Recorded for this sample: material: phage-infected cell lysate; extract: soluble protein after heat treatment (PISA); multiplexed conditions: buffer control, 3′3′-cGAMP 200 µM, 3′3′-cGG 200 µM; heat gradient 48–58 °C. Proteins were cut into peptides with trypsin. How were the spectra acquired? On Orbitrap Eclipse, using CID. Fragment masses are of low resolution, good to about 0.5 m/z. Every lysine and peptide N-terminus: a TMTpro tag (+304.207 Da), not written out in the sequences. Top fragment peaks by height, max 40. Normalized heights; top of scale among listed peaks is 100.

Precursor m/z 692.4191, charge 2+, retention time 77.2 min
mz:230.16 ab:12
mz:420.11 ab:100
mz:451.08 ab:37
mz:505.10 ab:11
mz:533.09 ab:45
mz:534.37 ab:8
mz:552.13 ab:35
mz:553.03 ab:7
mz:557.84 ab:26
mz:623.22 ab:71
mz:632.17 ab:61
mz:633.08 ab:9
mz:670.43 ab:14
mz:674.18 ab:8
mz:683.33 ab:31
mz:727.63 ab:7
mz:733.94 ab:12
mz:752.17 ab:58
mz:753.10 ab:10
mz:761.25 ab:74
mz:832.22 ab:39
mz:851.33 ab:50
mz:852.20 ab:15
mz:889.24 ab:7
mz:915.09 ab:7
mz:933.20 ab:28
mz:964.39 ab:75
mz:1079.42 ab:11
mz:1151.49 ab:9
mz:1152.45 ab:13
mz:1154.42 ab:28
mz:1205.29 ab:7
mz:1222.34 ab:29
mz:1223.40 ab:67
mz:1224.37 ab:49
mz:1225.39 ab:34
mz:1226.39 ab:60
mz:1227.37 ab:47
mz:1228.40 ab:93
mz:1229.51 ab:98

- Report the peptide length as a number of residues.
  Number of residues: 7.

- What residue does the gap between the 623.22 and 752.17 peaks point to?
  Gap of 128.95 observed, consistent with residue mass 129.04 for glutamate (E).

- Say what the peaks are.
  {"y_1": 451.08, "y_2": 552.13, "y_3": 623.22, "y_4": 752.17, "y_5": 851.33, "y_6": 964.39, "b_1": 420.11, "b_2": 533.09, "b_3": 632.17, "b_4": 761.25, "b_5": 832.22, "b_6": 933.20, "a_2": 505.10, "precursor-H2O++": 683.33, "y_2 M+1": 553.03, "b_3 M+1": 633.08, "y_4 M+1": 753.10, "y_5 M+1": 852.20}

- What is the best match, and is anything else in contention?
  DIVEATK
P(correct): 99%
Alternative assignments: none